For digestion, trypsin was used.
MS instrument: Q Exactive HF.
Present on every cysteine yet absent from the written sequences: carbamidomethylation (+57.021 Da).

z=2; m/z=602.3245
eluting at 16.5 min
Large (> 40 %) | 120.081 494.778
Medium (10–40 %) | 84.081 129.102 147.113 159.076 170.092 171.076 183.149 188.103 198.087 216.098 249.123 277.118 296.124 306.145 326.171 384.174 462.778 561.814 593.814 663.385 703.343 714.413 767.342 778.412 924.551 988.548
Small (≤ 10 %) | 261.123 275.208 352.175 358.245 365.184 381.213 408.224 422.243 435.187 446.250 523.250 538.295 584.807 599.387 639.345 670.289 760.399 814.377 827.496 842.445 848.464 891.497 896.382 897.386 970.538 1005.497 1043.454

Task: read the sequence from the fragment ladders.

At charge 2+, a precursor m/z of 602.3245 gives a neutral mass of 1202.634 Da.

y ladder (C-terminus first), start = water + proton (19.018):
y1 147.113: +128.095 = K
y2 275.208: +128.095 = K
y3 422.243: +147.035 = M(+15.99)
y5 663.385: +241.142 = possibly L/I + Q (order not shown)
y6 778.412: +115.027 = D
y7 891.497: +113.085 = L/I
y8 988.548: +97.051 = P
Whole peptide (MH+) minus the last y ion: 215.09 = possibly N + T, or Q + S (order not shown)

These steps get as far as [gap 215.09]PLD[gap 241.142]M[+15.9949]KK, leaving the gaps open. Any L could be I.

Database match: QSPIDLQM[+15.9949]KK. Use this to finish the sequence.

215.09 Da is QS, whose residues add up to 215.091.
241.142 Da is LQ, whose residues add up to 241.143.
Its calculated mass is 1202.633 Da, and the precursor gives 1202.634.

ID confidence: very strong, 99%
Peak identities: imm K-NH3 (84.08), y1-H2O+ (129.10), y1+ (147.11), a2+ (188.10), b2-H2O+ (198.09), b2+ (216.10), y2+ (275.21), b3-NH3+ (296.12), PID internal (326.17), y3-CH4SO+ (358.25), b4-H2O+ (408.22), y3+ (422.24), y7++ (446.25), y8-CH4SO++ (462.78), y8++ (494.78), b5-H2O+ (523.25), y9++ (538.30), precursor-NH3++ (593.81), y5-CH4SO+ (599.39), y5+ (663.39), y6-CH4SO+ (714.41), y6-H2O+ (760.40), y6+ (778.41), y7-CH4SO+ (827.50), y7+ (891.50), y8-CH4SO+ (924.55), y8-H2O+ (970.54), y8+ (988.55)